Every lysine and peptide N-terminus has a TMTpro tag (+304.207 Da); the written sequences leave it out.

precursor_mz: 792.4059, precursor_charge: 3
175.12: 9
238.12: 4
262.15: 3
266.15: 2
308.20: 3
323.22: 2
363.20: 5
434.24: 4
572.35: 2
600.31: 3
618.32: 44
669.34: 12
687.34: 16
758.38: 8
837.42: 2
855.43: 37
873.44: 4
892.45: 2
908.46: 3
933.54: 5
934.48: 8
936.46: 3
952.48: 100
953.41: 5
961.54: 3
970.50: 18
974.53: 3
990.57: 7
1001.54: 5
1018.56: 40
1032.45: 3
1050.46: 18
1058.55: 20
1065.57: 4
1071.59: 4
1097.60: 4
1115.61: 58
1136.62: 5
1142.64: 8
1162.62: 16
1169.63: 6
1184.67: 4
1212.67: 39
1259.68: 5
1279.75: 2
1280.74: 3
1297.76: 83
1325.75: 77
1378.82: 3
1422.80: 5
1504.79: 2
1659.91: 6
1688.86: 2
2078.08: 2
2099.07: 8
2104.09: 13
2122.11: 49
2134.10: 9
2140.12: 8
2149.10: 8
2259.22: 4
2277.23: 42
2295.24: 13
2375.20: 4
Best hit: QRPSSTGPPLPPAS[+79.9663]PSATSR [0.99]
Elemental formula: C92[13C]7H165N28[15N]2O35P; Precursor mass error: -0.3 ppm; Bond coverage: 11 of 19; From protein: Ubiquitin conjugation factor E4 B (UBE4B, O95155); Position in protein: 370-389; Observed mass: 2374.196 Da
Peak labels:
175.12 → y(1)
262.15 → y(2)
266.15 → int PPA
308.20 → int PPL
363.20 → y(3)
434.24 → y(4)
572.35 → b(2)-NH3
600.31 → y(6)-H2O
618.32 → y(6)
687.34 → y(7)-H3PO4
855.43 → y(9)-H3PO4
933.54 → a(6)
952.48 → y(10)-H3PO4
953.41 → y(9)
961.54 → b(6)
990.57 → a(7)
1001.54 → b(7)-NH3
1018.56 → b(7)
1032.45 → y(10)-H2O
1050.46 → y(10)
1065.57 → y(11)-H3PO4
1097.60 → b(8)-H2O
1115.61 → b(8)
1162.62 → y(12)-H3PO4
1184.67 → a(9)
1212.67 → b(9)
1259.68 → y(13)-H3PO4
1297.76 → a(10)
1325.75 → b(10)
1422.80 → b(11)
1659.91 → b(14)-H3PO4
1688.86 → y(18)-H3PO4
2375.20 → parent

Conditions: The sample was taken from Homo sapiens. Conditions of this sample: material: left ventricular myocardium. Digestion was done with trypsin. For these measurements the instrument was Q Exactive HF-X. Charge deconvolution was applied to those fragments whose charge was readable.